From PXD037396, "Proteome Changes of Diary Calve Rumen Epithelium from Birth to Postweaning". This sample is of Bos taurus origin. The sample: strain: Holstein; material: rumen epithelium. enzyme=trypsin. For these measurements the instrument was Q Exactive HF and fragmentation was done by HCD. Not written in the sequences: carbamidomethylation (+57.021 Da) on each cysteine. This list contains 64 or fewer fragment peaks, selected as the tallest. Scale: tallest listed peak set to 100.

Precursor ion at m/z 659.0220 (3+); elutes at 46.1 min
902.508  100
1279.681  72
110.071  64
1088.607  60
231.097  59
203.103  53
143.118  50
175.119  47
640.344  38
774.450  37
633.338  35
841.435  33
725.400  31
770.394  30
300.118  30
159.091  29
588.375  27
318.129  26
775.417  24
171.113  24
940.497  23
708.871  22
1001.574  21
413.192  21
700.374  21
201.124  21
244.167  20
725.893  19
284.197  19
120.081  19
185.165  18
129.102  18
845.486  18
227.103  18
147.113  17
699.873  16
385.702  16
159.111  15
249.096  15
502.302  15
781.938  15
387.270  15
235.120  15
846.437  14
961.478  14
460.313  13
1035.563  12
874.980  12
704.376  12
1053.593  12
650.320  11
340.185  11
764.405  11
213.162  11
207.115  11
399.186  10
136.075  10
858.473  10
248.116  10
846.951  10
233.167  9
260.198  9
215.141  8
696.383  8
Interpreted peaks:
* 175.119 = y1 +R
* 387.270 = y3 +LV
* 502.302 = y4 +D
* 633.338 = y5 +M
* 770.394 = y6 +H
* 385.702 = y6^2+
* 841.435 = y7 +A
* 940.497 = y8 +V
* 1053.593 = y9 +I
* 1279.681 = y11 +PE
* 640.344 = y11^2+
* 708.871 = y12^2+ +H
* 846.437 = y14^2+ +FQ
* 171.113 = b2 +GI
* 284.197 = b3 +I
* 696.383 = b6 +FQH
* 1035.563 = b9 +PEI
* 699.873 = y12-18^2+
* 340.185 = b6-17^2+
* 775.417 = b7-18
* 143.118 = a2
* 185.165 = int. IV-28
* 213.162 = int. IV
* 227.103 = int. PE
* 235.120 = int. HP
* 413.192 = int. FQH
* 110.071 = imm. H
* 120.081 = imm. F
* 700.374 = y12-18^2+ isotope
Leading candidate: GIIFQHPEIVAHMDLVR
Confidence: 0.99
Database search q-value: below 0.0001
Organism: Bos taurus
Precursor neutral mass: 1974.044 Da
Apparently also in the isolation window: TESVGAWGASILK (2+, m/z 659.85): y1 147.113, b2 231.097, y2 260.198, b3 318.129, y4 460.313, y6 588.375, y7 774.450, y8 845.486, y9 902.508, y10 1001.574, y11 1088.607